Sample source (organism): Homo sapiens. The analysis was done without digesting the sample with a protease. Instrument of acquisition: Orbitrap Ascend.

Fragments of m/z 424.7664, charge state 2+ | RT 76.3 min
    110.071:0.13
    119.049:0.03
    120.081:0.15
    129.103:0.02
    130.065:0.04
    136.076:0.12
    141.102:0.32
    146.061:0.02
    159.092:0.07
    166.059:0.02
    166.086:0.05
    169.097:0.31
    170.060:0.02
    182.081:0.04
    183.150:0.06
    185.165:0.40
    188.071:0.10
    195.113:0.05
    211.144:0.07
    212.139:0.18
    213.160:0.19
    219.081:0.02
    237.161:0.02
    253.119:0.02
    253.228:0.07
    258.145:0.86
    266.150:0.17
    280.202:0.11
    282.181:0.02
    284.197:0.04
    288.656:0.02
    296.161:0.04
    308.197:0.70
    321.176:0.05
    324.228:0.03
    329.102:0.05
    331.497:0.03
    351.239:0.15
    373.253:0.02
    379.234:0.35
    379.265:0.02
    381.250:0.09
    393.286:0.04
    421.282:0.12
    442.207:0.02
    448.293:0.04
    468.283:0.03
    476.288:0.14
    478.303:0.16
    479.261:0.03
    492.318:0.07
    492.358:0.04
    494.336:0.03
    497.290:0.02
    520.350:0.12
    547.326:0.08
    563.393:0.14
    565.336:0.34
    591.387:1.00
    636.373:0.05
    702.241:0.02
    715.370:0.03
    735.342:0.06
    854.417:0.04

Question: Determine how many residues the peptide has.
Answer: Residues: 9.

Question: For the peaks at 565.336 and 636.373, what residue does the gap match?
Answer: Gap of 71.037 observed, consistent with residue mass 71.037 for alanine (A).

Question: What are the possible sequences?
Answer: LVAPPLPAA
Certainty: confident

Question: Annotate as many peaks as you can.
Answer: 258.145 [y3], 468.283 [y5], 565.336 [y6], 636.373 [y7], 213.160 [b2], 284.197 [b3], 381.250 [b4], 478.303 [b5], 591.387 [b6], 185.165 [a2], 563.393 [a6], 141.102 [int AP-CO], 169.097 [int AP], 183.150 [int PL-CO], 195.113 [int PP], 211.144 [int PL], 266.150 [int APP], 282.181 [int LPA], 308.197 [int PPL], 379.234 [int APPL], 476.288 [int PPLPA]

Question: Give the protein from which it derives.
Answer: BOS complex subunit NCLN (NCLN, Q969V3), residues 32 to 40.

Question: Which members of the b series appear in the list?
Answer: b2, b3, b4, b5 and b6.